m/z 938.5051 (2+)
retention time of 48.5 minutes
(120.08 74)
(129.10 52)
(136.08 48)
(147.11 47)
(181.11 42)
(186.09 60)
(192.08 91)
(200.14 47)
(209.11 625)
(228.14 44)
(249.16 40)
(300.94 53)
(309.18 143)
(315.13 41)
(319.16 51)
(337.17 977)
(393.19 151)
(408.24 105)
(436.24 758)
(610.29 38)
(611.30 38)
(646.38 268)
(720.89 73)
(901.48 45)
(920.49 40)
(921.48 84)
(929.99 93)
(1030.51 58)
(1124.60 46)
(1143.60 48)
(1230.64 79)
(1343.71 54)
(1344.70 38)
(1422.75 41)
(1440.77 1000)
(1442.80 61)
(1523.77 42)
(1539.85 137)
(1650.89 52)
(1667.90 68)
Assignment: AHQVPLSLEQN(-17.03)DLSTLK
Posterior probability: 0.50
Alternatives: AHQVPLSLEQ(-17.03)NDLSTLK, probability 0.20; other, probability 0.30
Neutral mass: 1874.996 Da
Matched peaks under the best match:
1440.77 → y13
337.17 → b3
436.24 → b4
209.11 → b2
646.38 → b6
1539.85 → y14
408.24 → a4
929.99 → parent-NH3^2
1230.64 → y11
720.89 → y13^2
1667.90 → y15
1030.51 → y9
1343.71 → y12
1650.89 → y15-NH3
129.10 → y1-H2O
319.16 → b3-H2O
1143.60 → y10
200.14 → int(QV-CO)
147.11 → y1
901.48 → y8
228.14 → int(QV)
181.11 → a2
1422.75 → y13-H2O

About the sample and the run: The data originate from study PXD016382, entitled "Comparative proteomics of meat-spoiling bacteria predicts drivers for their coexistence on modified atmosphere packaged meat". Experimental condition: material: bacterial cells; medium: meat simulation medium; time: exponential growth phase. Enzyme used for proteolysis: trypsin. Acquired on Q Exactive HF-X with HCD.